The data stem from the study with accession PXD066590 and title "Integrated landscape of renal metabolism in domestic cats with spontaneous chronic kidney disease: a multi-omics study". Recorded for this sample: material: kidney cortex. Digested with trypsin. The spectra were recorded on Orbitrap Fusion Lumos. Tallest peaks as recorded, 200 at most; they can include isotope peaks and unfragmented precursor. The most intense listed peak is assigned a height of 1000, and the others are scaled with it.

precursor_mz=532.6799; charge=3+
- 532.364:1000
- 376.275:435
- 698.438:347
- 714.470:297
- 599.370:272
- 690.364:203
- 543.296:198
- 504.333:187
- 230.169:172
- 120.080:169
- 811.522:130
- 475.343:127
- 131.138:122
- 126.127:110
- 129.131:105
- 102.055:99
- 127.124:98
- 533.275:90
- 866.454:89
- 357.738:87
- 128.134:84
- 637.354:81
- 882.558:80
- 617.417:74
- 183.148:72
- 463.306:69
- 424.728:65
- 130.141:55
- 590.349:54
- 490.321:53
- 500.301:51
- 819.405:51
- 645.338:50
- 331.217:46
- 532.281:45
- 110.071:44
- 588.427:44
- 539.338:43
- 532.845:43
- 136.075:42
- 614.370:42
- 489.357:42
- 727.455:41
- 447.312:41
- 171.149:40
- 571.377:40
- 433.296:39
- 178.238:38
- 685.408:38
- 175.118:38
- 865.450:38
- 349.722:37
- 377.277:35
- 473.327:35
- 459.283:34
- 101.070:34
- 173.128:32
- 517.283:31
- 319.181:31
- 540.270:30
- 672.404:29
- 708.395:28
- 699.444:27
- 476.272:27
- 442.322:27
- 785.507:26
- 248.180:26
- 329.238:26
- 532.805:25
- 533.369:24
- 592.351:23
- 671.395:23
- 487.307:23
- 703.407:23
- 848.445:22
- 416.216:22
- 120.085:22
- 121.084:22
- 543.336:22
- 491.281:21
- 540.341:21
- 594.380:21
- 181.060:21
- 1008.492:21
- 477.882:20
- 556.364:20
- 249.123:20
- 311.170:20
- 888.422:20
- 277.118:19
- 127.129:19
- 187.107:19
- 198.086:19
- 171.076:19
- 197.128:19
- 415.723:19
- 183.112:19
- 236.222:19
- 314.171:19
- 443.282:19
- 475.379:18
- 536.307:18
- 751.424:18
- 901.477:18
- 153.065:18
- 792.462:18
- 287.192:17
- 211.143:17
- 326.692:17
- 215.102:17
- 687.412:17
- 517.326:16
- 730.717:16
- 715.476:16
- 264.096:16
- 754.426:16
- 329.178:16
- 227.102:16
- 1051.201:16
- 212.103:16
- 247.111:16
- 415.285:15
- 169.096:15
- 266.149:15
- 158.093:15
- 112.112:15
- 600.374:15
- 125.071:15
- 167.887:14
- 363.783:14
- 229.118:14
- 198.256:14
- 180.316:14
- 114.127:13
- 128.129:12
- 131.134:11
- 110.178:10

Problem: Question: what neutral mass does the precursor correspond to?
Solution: The m/z less the proton mass (1.00728), all multiplied by 3, is 1595.018 Da.

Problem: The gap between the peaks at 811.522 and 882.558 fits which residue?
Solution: The interval measures 71.036 and matches alanine (A), residue mass 71.037.

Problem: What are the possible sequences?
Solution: [TMT6plex]-NVGVVLAPLQK[TMT6plex] [98%]

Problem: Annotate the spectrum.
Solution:
y1 376.275
y2 504.333
y3 617.417
y4 714.470
y4++ 357.738
y5 785.507
b2 443.282
b3 500.301
b4 599.370
b5 698.438
b6 811.522
b7 882.558
y2-NH3 487.307
a2 415.285
a4 571.377
Imm-Q 101.070
whole tag 230.169
tag reporter 126.127
tag reporter 127.124
tag reporter 127.129
tag reporter 128.129
tag reporter 128.134
tag reporter 129.131
tag reporter 130.141
tag reporter 131.134
tag reporter 131.138
y1 iso1 377.277
b4 iso1 600.374
b5 iso1 699.444
y4 iso1 715.476

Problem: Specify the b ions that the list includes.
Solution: b2, b3, b4, b5, b6 and b7.

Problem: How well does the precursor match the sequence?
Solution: Theory gives m/z 532.6798; the error is then +0.2 ppm.